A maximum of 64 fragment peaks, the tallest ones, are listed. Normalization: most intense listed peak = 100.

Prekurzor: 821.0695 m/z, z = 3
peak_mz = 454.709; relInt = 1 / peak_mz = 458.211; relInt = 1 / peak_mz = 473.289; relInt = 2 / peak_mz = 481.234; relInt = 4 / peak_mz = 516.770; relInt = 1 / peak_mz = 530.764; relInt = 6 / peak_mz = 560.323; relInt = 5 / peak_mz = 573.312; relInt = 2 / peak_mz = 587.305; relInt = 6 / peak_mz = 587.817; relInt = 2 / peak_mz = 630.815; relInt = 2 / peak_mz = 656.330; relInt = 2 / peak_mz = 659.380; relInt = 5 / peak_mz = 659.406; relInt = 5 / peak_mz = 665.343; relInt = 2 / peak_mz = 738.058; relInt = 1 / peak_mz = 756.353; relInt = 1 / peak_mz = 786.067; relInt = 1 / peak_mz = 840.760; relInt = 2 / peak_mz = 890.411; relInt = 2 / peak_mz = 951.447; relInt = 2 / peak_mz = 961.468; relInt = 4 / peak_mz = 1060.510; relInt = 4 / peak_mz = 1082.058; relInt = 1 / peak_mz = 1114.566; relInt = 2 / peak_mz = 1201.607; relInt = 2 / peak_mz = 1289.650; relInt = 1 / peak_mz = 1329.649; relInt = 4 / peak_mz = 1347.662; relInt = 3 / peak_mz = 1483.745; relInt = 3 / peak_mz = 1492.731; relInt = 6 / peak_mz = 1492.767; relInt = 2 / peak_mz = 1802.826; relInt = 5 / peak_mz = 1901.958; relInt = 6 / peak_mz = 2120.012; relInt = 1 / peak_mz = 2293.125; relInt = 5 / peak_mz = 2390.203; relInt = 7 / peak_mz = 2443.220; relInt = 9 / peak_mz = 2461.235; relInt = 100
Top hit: APMGTGTHHAVLSSYEYVSQGLR
Est. probability: 0.99
Elemental formula: C107H165N31O34S | Mass error: +0.4 ppm | Intensity explained: 80% | Cleavages seen: 12 of 22 | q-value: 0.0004 | Residues whose order the peaks leave open: M3-T5, G6-H9, Y15-Y17, Q20-R23
Fragment matches:
| m/z | ion |
|---|---|
| 473.289 | y4 |
| 560.323 | y5 |
| 659.380 | y6 |
| 1114.566 | y9 |
| 1201.607 | y10 |
| 2293.125 | y21 |
| 2390.203 | y22 |
| 458.211 | b5 |
| 890.411 | b9 |
| 481.234 | b10^2 |
| 1060.510 | b11 |
| 530.764 | b11^2 |
| 587.305 | b12^2 |
| 630.815 | b13^2 |
| 1347.662 | b14 |
| 1802.826 | b17 |
| 951.447 | b18^2 |
| 1483.745 | y13-NH3 |
| 1329.649 | b14-H2O |
| 1492.731 | b15-H2O |
| 2461.235 | precursor |

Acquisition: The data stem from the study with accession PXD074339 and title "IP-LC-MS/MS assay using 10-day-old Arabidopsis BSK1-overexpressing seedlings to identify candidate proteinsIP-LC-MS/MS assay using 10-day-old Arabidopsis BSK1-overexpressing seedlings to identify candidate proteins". Species of origin: Arabidopsis thaliana. Sample conditions: material: seedlings; time: 10 days; extract: anti-GFP immunoprecipitation. Peptides were produced with trypsin as the protease. Mass spectrometer timsTOF Pro, fragmentation CID.